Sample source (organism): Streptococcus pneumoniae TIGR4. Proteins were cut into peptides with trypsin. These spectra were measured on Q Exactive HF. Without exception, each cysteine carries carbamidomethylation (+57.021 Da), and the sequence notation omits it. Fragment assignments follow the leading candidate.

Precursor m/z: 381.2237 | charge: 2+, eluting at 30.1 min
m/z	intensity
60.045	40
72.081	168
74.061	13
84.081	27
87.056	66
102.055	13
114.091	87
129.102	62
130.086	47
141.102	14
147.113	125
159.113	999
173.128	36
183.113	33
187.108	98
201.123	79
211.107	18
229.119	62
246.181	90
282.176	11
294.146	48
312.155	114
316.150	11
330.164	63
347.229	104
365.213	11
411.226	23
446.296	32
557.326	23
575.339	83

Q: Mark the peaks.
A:
147.113: y1 +K
246.181: y2 +V
347.229: y3 +T
446.296: y4 +V
575.339: y5 +E
187.108: b2 +SV
316.150: b3 +E
129.102: y1-H2O
130.086: y1-NH3
557.326: y5-H2O
60.045: a1
159.113: a2
173.128: VT-CO internal
183.113: VT-H2O internal
201.123: VT internal
211.107: VE-H2O internal
229.119: VE internal
312.155: EVT-H2O internal
330.164: EVT internal
72.081: immonium V
74.061: immonium T
84.081: immonium K-NH3
102.055: immonium E

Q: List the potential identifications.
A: SVEVTVK
Confidence: 99%

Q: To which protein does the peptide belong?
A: Small ribosomal subunit protein uS11 (rpsK, P66359), residues 79 to 85.